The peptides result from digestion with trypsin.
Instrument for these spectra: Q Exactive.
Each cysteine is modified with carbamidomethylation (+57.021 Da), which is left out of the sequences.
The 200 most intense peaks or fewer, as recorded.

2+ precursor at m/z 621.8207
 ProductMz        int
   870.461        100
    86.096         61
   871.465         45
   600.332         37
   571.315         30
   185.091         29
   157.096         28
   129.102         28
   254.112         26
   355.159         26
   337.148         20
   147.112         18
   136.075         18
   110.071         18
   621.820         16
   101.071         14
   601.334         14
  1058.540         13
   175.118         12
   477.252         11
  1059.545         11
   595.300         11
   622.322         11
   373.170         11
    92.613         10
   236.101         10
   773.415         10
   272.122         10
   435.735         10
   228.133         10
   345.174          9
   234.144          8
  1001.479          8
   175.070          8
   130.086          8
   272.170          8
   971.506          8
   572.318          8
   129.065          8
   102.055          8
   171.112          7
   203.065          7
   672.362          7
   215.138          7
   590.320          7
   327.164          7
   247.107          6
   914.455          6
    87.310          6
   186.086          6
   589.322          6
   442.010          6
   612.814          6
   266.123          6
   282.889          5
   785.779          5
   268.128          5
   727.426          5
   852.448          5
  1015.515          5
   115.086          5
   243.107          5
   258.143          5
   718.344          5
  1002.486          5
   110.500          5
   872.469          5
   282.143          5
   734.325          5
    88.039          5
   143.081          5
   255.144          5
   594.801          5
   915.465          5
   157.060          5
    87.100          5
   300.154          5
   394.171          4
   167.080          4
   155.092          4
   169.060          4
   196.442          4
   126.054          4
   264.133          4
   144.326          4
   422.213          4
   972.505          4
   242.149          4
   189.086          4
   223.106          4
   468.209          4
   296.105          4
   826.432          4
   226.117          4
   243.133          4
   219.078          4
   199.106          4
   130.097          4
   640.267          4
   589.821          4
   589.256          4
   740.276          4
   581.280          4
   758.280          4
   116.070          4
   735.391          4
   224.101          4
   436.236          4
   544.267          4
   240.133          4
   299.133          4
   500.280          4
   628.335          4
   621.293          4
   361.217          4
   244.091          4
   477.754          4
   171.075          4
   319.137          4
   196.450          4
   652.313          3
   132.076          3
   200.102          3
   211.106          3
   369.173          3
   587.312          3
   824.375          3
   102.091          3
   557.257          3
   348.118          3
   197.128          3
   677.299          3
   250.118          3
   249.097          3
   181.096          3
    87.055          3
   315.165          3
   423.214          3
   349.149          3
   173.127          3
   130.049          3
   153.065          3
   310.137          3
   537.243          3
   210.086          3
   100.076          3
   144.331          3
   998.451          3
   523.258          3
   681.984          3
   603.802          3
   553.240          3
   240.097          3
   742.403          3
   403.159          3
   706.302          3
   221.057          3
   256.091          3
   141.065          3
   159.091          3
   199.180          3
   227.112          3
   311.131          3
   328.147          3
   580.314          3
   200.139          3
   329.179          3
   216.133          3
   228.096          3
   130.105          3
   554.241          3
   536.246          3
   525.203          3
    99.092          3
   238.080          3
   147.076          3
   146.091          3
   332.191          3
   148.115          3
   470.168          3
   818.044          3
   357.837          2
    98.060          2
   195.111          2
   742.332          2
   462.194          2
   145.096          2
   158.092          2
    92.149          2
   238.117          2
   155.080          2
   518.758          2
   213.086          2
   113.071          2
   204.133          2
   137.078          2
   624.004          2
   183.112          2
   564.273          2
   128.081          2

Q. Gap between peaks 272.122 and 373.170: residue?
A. For a gap of 101.048, the match is threonine (T), with residue mass 101.048.

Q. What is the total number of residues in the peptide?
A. The peptide has 12 residues.

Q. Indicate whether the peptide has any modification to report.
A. The answer is no.

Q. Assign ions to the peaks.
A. 175.118 [y1 +R], 272.170 [y2 +P], 571.315 [y5 +PTT], 672.362 [y6 +T], 773.415 [y7 +T], 870.461 [y8 +P], 435.735 [y8^2], 971.506 [y9 +T], 1058.540 [y10 +S], 185.091 [b2 +SP], 272.122 [b3 +S], 373.170 [b4 +T], 158.092 [y1-NH3], 255.144 [y2-NH3], 852.448 [y8-H2O], 477.252 [y9-H2O^2], 167.080 [b2-H2O], 254.112 [b3-H2O], 355.159 [b4-H2O], 157.096 [a2], 345.174 [a4], 612.814 [prec-H2O^2], 621.820 [prec^2], 282.143 [int TPT-H2O], 300.154 [int TPT], 436.236 [y8^2+i], 477.754 [y9-H2O^2+i], 572.318 [y5+i], 622.322 [prec^2+i], 871.465 [y8+i], 872.469 [y8+2i], 972.505 [y9+i], 1059.545 [y10+i]

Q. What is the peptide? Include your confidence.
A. SPSTPTTPTTPR
Assignment confidence: 99%

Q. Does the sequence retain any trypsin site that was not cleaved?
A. Zero.